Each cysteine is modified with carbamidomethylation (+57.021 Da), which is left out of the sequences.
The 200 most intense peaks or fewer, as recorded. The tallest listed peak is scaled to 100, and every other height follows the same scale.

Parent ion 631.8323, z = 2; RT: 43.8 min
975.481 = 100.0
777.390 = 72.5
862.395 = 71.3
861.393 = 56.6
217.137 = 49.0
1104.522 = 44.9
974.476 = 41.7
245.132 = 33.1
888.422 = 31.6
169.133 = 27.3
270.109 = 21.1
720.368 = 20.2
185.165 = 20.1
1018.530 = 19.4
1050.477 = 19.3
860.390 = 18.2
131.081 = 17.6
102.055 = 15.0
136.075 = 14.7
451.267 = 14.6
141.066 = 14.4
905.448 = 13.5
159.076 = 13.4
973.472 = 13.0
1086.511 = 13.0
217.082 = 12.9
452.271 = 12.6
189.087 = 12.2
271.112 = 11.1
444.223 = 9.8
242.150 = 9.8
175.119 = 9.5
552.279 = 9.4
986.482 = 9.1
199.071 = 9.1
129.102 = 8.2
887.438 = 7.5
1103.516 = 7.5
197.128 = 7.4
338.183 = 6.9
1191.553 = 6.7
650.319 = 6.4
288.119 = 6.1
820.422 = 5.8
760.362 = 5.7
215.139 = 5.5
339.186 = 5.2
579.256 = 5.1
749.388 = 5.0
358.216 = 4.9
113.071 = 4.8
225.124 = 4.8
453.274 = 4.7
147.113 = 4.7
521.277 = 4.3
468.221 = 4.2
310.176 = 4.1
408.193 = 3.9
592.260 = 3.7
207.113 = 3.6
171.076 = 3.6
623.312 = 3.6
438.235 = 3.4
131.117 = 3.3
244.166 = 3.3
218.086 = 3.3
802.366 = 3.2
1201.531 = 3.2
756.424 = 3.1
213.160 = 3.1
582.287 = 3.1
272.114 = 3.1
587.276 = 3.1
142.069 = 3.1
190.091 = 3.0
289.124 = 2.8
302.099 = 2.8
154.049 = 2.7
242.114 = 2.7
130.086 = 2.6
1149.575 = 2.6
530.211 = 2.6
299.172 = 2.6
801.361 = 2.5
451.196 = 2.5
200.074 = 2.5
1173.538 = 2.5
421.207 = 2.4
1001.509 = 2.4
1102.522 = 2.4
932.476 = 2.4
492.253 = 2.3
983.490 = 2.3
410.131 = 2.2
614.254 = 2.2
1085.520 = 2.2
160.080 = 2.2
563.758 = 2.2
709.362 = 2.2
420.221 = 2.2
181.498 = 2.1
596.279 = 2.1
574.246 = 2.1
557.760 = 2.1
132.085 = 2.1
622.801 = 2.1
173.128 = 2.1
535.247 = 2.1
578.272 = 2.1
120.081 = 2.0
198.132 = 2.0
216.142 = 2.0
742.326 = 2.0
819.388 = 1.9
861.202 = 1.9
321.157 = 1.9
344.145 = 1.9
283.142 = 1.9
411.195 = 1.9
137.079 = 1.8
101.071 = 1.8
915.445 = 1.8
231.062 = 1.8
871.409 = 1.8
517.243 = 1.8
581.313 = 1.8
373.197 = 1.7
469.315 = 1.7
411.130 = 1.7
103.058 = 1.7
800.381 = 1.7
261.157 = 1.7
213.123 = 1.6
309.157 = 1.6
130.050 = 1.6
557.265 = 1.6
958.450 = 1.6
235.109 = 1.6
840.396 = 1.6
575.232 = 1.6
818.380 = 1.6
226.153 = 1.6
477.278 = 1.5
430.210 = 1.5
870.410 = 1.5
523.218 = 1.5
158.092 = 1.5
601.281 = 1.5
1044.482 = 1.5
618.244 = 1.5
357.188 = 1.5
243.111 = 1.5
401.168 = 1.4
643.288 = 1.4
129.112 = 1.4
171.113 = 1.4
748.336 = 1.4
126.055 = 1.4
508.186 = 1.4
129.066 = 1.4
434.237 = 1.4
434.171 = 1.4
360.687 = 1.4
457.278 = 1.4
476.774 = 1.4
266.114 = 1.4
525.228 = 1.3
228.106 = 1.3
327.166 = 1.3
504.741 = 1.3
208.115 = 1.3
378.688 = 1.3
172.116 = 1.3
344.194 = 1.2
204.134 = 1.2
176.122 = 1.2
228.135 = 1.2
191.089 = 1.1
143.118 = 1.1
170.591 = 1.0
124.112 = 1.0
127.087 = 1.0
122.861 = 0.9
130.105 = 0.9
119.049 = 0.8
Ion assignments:
m/z 147.113: y1 +K
m/z 310.176: y2 +Y
m/z 438.235: y3 +Q
m/z 552.279: y4 +N
m/z 623.312: y5 +A
m/z 720.368: y6 +P
m/z 360.687: y6++
m/z 777.390: y7 +G
m/z 905.448: y8 +Q
m/z 1018.530: y9 +I
m/z 1149.575: y10 +M
m/z 245.132: b2 +LM
m/z 358.216: b3 +I
m/z 129.102: y1-H2O
m/z 130.086: y1-NH3
m/z 421.207: y3-NH3
m/z 535.247: y4-NH3
m/z 760.362: y7-NH3
m/z 888.422: y8-NH3
m/z 1001.509: y9-NH3
m/z 217.137: a2
m/z 283.142: int(QGP)
m/z 299.172: int(IQG)
m/z 430.210: int(MIQG)
m/z 101.071: immonium Q
m/z 136.075: immonium Y
m/z 137.079: immonium Y isotope
Peptide call: LMIQGPANQYK - 99%
Chemical formula: C56H91N15O16S
Precursor error: +0.9 ppm
Bonds covered: 10 of 10
Taxon: Pisum sativum
Precursor neutral mass: 1261.650 Da
Order taken from the database: none

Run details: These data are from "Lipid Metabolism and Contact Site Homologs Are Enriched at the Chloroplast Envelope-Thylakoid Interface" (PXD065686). Taxonomy: Lathyrus oleraceus. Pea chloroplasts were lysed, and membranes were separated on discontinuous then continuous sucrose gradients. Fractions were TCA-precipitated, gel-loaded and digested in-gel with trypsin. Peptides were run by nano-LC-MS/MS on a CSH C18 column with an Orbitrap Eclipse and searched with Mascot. Conditions of this sample: material: chloroplast membrane fraction; extract: sucrose gradient membrane fraction, in-gel tryptic digest. Cleaved with trypsin. The spectra were recorded on Orbitrap Eclipse.